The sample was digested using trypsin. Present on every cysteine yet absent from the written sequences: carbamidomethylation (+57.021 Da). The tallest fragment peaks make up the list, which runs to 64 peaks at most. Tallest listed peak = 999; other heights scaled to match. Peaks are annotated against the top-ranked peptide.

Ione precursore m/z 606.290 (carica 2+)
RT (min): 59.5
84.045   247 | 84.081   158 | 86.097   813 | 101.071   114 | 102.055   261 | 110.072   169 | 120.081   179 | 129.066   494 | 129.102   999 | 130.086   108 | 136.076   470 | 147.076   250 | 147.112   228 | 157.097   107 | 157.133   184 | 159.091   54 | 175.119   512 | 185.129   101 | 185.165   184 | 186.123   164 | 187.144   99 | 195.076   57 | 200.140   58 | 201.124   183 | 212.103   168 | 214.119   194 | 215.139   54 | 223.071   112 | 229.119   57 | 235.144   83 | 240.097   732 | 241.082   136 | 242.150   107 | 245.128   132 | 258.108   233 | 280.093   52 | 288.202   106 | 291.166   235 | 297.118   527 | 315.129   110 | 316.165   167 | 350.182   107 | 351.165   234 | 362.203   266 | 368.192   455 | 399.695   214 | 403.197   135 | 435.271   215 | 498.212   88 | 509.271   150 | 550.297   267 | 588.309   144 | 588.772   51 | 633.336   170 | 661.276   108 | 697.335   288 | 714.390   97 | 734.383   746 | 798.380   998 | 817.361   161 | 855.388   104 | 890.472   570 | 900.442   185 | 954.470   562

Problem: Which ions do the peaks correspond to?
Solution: Imm-E-H2O = 84.045; Imm-L/I = 86.097; Imm-Q = 101.071; a1 = 102.055; Imm-F = 120.081; y1 = 175.119; b2-H2O = 240.097; b2-NH3 = 241.082; b2 = 258.108; y2 = 288.202; b3-H2O = 297.118; b3 = 315.129; y6^2 = 399.695; y3 = 435.271; y4 = 550.297; y5-CH4SO = 633.336; y5 = 697.335; y6-CH4SO = 734.383; y6 = 798.380; y8-CH4SO = 890.472; y8 = 954.470

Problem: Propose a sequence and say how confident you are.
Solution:
1) EQGVTM[Oxidation]DFIR: firm

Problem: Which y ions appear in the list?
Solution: y1, y2, y3, y4, y5, y6 and y8.

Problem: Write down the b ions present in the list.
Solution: b2 and b3.

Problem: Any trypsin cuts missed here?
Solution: No.

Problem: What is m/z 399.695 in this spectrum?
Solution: m/z 399.695 is identified as y6^2, representing the last 6 residues (TMDFIR), charge 2+.